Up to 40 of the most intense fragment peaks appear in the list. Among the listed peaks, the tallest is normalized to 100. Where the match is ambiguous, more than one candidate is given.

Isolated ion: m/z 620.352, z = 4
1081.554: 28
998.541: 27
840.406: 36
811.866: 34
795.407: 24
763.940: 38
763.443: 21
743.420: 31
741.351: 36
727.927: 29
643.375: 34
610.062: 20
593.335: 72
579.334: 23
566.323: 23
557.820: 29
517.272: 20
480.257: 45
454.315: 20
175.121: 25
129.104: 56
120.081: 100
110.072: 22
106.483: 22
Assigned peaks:
  175.121 y1 +R
  517.272 y4 +DQV
  557.820 y10^2
  593.335 y11^2 +A
  727.927 y14^2 +GLV
  763.443 y15^2 +A
  840.406 b8
  1081.554 b11 +IAG
  110.072 imm H
  120.081 imm F
  763.940 y15^2 iso1
Putative peptide: FLNGHGDVIAGLVAGGKELIDQVR, very likely
Chemical formula: C110H180N32O33
Intensity explained: 52%
From protein: L-methionine gamma-lyase (DEACI_1066, A0A8S0VW61)
Protein positions: 211-234
Stretches of unproven order: F1-V8, L12-V13, G15-I20, D21-V23

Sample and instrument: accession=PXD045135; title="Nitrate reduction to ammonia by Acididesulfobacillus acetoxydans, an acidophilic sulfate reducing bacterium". The biological material was derived from Acididesulfobacillus acetoxydans. Recorded for this sample: strain: DSM 29876; material: cells; medium: anoxic basal medium with glycerol and yeast extract; time: mid-exponential phase; treatment: nitrate as electron acceptor (20 mM nitrate). Enzyme: trypsin. The measurements used Orbitrap Exploris 480 as the mass spectrometer and HCD for fragmentation.